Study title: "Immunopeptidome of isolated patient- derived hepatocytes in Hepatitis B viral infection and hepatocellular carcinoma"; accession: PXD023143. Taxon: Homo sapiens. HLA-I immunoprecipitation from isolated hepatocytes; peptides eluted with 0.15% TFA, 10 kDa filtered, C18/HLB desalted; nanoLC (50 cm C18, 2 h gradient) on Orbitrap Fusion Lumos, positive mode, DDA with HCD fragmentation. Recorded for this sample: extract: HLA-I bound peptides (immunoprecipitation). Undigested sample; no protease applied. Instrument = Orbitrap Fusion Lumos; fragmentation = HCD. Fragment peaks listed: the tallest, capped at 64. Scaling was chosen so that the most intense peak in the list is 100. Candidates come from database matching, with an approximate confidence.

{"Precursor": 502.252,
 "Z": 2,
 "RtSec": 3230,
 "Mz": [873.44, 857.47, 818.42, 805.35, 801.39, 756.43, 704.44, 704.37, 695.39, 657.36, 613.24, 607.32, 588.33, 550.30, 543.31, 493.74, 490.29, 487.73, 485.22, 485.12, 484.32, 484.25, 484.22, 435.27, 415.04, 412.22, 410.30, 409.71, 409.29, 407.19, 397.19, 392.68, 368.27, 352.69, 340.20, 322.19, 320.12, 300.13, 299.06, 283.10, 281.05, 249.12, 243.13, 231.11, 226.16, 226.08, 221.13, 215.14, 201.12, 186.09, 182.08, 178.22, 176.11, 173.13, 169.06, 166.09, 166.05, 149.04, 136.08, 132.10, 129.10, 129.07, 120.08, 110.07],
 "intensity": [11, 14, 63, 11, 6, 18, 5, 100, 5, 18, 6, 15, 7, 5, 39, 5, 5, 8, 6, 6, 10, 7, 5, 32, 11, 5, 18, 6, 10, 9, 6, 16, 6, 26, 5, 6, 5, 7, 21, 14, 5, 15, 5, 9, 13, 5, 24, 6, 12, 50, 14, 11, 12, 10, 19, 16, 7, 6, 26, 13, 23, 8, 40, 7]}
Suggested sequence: GQNPGDLRF - 99%
Mods: none
Chemical formula: C43H66N14O14
Intensity explained: 44%
Backbone bonds with an ion: 7 of 8
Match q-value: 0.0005
From protein: E3 ubiquitin-protein ligase SH3RF2 (SH3RF2, Q8TEC5)
Order not fixed by the main ion series: G1-Q2
Peak identities: 120.08 imm(F), 166.09 y1, 169.06 b2-NH3, 186.09 b2, 283.10 b3-NH3, 300.13 b3, 322.19 y2, 352.69 y6²⁺, 409.71 y7²⁺, 435.27 y3, 493.74 parent-NH3²⁺, 550.30 y4, 607.32 y5, 704.37 y6, 801.39 y7-NH3, 818.42 y7